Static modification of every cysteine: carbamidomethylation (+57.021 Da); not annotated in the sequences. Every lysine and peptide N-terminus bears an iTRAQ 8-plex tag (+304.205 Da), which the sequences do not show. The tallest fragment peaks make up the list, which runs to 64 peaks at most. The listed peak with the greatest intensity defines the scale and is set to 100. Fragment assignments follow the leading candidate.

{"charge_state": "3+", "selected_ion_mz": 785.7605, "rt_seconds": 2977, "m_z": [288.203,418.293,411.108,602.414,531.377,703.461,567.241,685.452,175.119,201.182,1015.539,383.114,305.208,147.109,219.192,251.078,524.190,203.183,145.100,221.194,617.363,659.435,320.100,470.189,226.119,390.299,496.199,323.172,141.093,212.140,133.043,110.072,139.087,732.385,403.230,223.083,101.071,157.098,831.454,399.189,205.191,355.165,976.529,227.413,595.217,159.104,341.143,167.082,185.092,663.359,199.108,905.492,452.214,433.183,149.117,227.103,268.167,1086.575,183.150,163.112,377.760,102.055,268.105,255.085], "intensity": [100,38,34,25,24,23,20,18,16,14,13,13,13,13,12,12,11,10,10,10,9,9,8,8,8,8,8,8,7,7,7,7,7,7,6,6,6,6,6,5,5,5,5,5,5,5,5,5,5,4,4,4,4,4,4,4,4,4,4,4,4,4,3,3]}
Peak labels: 175.119 y1 +R; 288.203 y2 +I; 403.230 y3 +N(+0.98); 617.363 y5 +IT; 732.385 y6 +D; 831.454 y7 +V; 1015.539 y9 +PS; 1086.575 y10 +A; 418.293 b1 +I; 531.377 b2 +L; 602.414 b3 +A; 703.461 b4 +T; 685.452 b4-H2O; 390.299 a1; 157.098 internal-PS-CO; 167.082 internal-PS-H2O; 185.092 internal-PS; 199.108 internal-TP; 226.119 internal-PQ; 323.172 internal-PPQ; 399.189 internal-PSVD; 452.214 internal-PPQE; 470.189 internal-PQED; 567.241 internal-PPQED; 101.071 Imm-Q; 102.055 Imm-E
Likeliest peptide: ILATPPQEDAPSVDITN(+0.98)IR (0.99)
Mass error: -1.7 ppm
Share of listed intensity explained: 56%
Backbone bonds with an ion: 12 of 18
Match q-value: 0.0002
From protein: Transketolase (TKT, A0A8C2SJN3)
Position in protein: 284-302
Protein's organism: Capra hircus
Measured neutral mass: 2354.260 Da
Residues whose order the peaks leave open: P5-D9, P11-S12, I15-T16

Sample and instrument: Organism(s): Capra hircus. Experimental condition: strain: Anhui white goat; material: ovary; itraq mix: prepubertal and pubertal ovaries. The protease used was trypsin. The spectra were recorded on Q Exactive HF.